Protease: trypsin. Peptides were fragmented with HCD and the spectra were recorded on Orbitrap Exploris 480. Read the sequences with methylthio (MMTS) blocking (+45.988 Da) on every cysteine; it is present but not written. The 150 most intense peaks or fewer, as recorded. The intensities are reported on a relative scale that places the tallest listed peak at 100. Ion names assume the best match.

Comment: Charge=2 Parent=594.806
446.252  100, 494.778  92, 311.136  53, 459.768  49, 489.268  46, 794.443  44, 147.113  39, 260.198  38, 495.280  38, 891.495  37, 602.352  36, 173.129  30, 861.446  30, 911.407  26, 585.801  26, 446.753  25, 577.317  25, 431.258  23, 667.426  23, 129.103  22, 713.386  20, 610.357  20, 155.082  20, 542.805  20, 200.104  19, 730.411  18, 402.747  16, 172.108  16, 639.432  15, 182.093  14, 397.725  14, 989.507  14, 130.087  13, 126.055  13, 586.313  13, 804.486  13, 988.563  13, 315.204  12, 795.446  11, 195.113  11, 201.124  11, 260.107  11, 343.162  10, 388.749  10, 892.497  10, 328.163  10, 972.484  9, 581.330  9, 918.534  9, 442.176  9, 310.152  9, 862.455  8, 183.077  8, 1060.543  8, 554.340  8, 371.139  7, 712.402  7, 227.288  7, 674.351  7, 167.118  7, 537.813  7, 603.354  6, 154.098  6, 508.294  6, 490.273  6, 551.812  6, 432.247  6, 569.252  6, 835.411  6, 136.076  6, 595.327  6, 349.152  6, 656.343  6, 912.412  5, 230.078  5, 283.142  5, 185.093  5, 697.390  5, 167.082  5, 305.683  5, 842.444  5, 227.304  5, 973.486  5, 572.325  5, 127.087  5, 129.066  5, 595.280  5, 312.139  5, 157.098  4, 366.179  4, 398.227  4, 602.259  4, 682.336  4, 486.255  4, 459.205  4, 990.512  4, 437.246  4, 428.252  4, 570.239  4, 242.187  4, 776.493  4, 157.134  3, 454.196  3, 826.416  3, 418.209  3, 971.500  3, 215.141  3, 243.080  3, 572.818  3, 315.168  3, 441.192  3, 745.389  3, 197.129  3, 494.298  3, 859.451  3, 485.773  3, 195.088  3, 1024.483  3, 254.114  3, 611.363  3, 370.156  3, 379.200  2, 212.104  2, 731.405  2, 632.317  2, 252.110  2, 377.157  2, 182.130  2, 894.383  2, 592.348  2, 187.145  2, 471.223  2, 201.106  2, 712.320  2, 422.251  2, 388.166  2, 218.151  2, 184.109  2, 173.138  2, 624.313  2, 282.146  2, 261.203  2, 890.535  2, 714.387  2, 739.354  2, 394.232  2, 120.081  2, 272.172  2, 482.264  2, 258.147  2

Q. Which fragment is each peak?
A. 129.103 = y1-H2O, 130.087 = y1-NH3, 147.113 = y1, 172.108 = a2, 182.093 = b2-H2O, 183.077 = b2-NH3, 200.104 = b2, 201.106 = b2 iso1, 230.078 = int. GGD, 242.187 = y2-H2O, 260.198 = y2, 261.203 = y2 iso1, 310.152 = b3-H2O, 311.136 = b3-NH3, 312.139 = b3-NH3 iso1, 328.163 = b3, 343.162 = int. IGGD, 388.166 = int. QMQ, 432.247 = y4, 441.192 = b4-H2O, 442.176 = b4-NH3, 459.205 = b4, 486.255 = y9-H2O²⁺, 489.268 = y5, 490.273 = y5 iso1, 569.252 = b5-H2O, 570.239 = b5-NH3, 585.801 = p-H2O²⁺, 602.352 = y6, 603.354 = y6 iso1, 682.336 = b6-H2O, 712.402 = y7-H2O, 713.386 = y7-NH3, 714.387 = y7-NH3 iso1, 730.411 = y7, 739.354 = b7-H2O, 861.446 = y8, 862.455 = y8 iso1, 911.407 = b9-H2O, 912.412 = b9-H2O iso1, 971.500 = y9-H2O, 972.484 = y9-NH3, 973.486 = y9-NH3 iso1, 989.507 = y9, 990.512 = y9 iso1, 1024.483 = b10-H2O, 1060.543 = y10

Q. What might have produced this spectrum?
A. QAQMQIGGDIK - near certain

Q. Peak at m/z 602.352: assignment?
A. m/z 602.352 = y6; the last 6 residues (IGGDIK), charge 1+.

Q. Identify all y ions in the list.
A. y1, y2, y4, y5, y6, y7, y8, y9 and y10.